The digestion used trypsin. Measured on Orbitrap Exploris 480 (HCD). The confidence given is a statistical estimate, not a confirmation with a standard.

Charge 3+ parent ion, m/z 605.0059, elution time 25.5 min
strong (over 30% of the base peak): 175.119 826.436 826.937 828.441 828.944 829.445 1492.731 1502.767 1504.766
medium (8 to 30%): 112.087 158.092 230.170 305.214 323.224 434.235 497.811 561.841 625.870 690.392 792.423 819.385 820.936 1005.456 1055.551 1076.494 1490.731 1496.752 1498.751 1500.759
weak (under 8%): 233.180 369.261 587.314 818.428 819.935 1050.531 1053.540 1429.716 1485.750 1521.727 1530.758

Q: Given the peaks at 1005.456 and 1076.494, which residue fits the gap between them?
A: Observed 71.038, residue mass 71.037, matched to alanine (A).

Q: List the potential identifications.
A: (tmtpro)-K(tmtpro)AGEQQETASR
ID confidence: almost certain

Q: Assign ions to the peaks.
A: 112.09 is imm(R-NH3), 158.09 is y1-NH3+, 175.12 is y1+, 305.21 is whole tag, 369.26 is b1++, 434.24 is y4+, 497.81 is b4++, 561.84 is b5++, 625.87 is b6++, 690.39 is b7++, 1005.46 is y9+, 1076.49 is y10+

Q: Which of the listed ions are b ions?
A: b1, b4, b5, b6 and b7.